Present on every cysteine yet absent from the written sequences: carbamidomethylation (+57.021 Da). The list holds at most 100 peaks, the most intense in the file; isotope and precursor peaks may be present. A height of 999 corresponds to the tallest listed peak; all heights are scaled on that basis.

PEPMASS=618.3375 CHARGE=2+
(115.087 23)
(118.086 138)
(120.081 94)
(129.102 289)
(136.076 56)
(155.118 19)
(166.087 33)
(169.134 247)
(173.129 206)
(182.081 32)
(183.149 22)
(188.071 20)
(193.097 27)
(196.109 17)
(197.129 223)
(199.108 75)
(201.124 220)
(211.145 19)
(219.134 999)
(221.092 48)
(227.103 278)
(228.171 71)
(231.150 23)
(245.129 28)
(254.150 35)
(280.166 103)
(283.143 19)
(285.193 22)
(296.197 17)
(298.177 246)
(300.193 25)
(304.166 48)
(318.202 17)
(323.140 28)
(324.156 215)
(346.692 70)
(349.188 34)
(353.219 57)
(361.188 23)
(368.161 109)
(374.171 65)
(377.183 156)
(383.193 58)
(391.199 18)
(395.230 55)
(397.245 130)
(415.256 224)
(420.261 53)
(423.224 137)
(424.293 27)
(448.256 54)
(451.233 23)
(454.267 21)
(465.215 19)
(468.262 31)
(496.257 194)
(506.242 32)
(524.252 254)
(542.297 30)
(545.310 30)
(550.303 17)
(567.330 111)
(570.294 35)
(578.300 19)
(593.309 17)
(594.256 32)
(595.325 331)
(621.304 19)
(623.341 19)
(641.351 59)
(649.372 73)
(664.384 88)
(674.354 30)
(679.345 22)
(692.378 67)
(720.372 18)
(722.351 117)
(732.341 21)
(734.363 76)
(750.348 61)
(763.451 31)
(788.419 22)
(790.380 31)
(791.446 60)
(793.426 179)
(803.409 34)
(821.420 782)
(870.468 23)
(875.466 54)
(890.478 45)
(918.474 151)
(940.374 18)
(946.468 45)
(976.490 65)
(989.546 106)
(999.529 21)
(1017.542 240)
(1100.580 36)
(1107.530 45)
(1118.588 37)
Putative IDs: {"VKGYFPEPVTV": "high, 99%"}
Chemical formula: C60H90N12O16
Theoretical neutral mass: 1234.6598 Da
Error: +0.5 ppm
Explained intensity: 72%
Specificity: one end was not made by the enzyme
Order not shown by the fragments: V1-K2
Ion assignments: [(219.134, "y2"), (821.420, "b7"), (595.325, "b5"), (227.103, "PE internal"), (169.134, "PV-CO internal"), (298.177, "PVT internal"), (1017.542, "b9"), (415.256, "y4"), (197.129, "PV internal"), (201.124, "y2-H2O"), (324.156, "PEP internal"), (496.257, "KGYF internal"), (793.426, "a7"), (918.474, "b8"), (118.086, "y1"), (423.224, "PEPV internal"), (397.245, "y4-H2O"), (567.330, "a5"), (368.161, "GYF internal"), (989.546, "a9"), (280.166, "PVT-H2O internal"), (120.081, "immonium F"), (664.384, "a6"), (199.108, "PE-CO internal"), (228.171, "b2"), (346.692, "b6++"), (692.378, "b6"), (374.171, "FPE internal"), (641.351, "y6"), (136.076, "immonium Y"), (448.256, "b4"), (420.261, "a4"), (221.092, "GY internal"), (890.478, "a8"), (1118.588, "b10"), (1100.580, "b10-H2O"), (803.409, "b7-H2O"), (349.188, "KGY internal"), (245.129, "FP internal"), (193.097, "GY-CO internal"), (300.193, "y3-H2O"), (788.419, "y7"), (285.193, "b3"), (999.529, "b9-H2O"), (578.300, "b5-NH3"), (465.215, "GYFP internal"), (623.341, "y6-H2O"), (211.145, "b2-NH3"), (318.202, "y3")]

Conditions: Organism: Caenorhabditis elegans. Recorded for this sample: strain: syp-4::ha(ie29); gfp::cosa-1(meIs8); genotype: HA-tagged SYP-4, GFP-tagged COSA-1; material: meiotic nuclei from germline; time: young adult (48 hours after L1); medium: peptone-enriched nematode growth medium with E. coli OP50; treatment: bait: anti-HA antibody (SYP-4::HA); extract: anti-HA immunoprecipitation, in-gel digestion. Protein digestion was performed with chymotrypsin.